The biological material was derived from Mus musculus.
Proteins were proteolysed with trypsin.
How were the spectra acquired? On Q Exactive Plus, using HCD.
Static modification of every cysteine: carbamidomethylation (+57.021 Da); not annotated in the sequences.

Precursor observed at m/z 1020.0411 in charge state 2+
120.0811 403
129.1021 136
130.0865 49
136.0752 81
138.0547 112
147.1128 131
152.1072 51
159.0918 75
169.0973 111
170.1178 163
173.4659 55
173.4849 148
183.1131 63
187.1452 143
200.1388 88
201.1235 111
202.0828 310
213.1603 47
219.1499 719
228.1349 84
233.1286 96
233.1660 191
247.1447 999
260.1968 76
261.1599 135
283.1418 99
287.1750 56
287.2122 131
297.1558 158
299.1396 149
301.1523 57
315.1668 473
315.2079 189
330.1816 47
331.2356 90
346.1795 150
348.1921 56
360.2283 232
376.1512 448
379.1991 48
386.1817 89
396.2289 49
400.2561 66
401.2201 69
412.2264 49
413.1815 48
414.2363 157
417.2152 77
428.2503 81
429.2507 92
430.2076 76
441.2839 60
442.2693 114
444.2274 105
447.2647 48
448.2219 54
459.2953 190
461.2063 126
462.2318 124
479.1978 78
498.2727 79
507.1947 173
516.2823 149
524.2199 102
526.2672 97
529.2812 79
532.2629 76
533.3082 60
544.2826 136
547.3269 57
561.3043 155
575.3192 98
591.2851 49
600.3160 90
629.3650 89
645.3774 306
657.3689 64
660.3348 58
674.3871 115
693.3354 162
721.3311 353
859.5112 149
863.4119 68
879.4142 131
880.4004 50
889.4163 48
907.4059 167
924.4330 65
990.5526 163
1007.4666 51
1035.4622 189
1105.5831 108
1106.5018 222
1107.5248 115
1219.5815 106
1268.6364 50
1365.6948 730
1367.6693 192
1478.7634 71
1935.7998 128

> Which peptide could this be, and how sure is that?
VFISNIPYDMK[hydroxyisobutyryl]WQAIK (90%)

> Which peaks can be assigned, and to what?
147.1128 y(1)
260.1968 y(2)
331.2356 y(3)
459.2953 y(4)
645.3774 y(5)
859.5112 y(6)
990.5526 y(7)
1105.5831 y(8)
1268.6364 y(9)
1365.6948 y(10)
1478.7634 y(11)
247.1447 b(2)
360.2283 b(3)
447.2647 b(4)
561.3043 b(5)
674.3871 b(6)
129.1021 y(1)-H2O
130.0865 y(1)-NH3
441.2839 y(4)-H2O
442.2693 y(4)-NH3
429.2507 b(4)-H2O
544.2826 b(5)-NH3
657.3689 b(6)-NH3
219.1499 a(2)
533.3082 a(5)
297.1558 internal ISN-H2O
315.1668 internal ISN
330.1816 internal FIS-H2O
348.1921 internal FIS
376.1512 internal PYD
386.1817 internal WQA
428.2503 internal ISNI
461.2063 internal DMK[hydroxyisobutyryl]
507.1947 internal PYDM
529.2812 internal K[hydroxyisobutyryl]WQ
532.2629 internal MK[hydroxyisobutyryl]W
600.3160 internal K[hydroxyisobutyryl]WQA
907.4059 internal PYDMK[hydroxyisobutyryl]W
120.0811 immonium F
136.0752 immonium Y
159.0918 immonium W